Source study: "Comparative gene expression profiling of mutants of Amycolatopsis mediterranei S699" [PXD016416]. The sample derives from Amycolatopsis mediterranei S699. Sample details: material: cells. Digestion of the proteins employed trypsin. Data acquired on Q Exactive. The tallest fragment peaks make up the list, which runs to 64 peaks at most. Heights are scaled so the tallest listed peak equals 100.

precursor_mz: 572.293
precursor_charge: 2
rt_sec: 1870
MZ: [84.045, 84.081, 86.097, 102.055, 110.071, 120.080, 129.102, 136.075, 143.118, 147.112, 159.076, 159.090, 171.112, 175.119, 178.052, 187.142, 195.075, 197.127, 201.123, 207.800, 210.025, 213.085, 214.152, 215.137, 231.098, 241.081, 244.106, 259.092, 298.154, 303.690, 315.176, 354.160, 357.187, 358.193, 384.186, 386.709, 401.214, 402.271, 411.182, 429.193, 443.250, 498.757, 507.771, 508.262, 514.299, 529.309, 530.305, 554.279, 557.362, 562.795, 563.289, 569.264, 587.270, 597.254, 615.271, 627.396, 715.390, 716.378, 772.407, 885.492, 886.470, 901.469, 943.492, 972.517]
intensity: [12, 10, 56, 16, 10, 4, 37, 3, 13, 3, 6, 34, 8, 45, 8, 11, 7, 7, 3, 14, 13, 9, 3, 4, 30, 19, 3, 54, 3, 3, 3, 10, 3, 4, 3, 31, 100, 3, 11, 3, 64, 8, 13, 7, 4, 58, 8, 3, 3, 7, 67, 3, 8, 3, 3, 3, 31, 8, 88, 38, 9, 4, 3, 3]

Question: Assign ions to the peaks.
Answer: [(84.045, "Imm-E-H2O"), (84.081, "Imm-K-NH3"), (86.097, "Imm-L/I"), (102.055, "a1"), (143.118, "internal LG-CO"), (159.090, "Imm-W"), (171.112, "internal LG"), (175.119, "y1"), (231.098, "a2"), (241.081, "b2-H2O"), (244.106, "internal GW"), (259.092, "b2"), (358.193, "y5++"), (384.186, "y3-NH3"), (386.709, "y6++"), (401.214, "y3"), (411.182, "b4-H2O"), (429.193, "b4"), (443.250, "y7++"), (507.771, "y8++"), (529.309, "y4"), (563.289, "precursor-H2O++"), (615.271, "b5"), (715.390, "y5"), (772.407, "y6"), (885.492, "y7")]

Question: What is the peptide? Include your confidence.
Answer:
1. EELGWKPER, 99%

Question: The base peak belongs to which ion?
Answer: The peak at m/z 401.214 is y3: the last 3 residues (PER), charge 1+.

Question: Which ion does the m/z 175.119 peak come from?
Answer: That's y1 at m/z 175.119, in other words the last residue (R), charge 1+.

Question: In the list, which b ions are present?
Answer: b2, b4 and b5.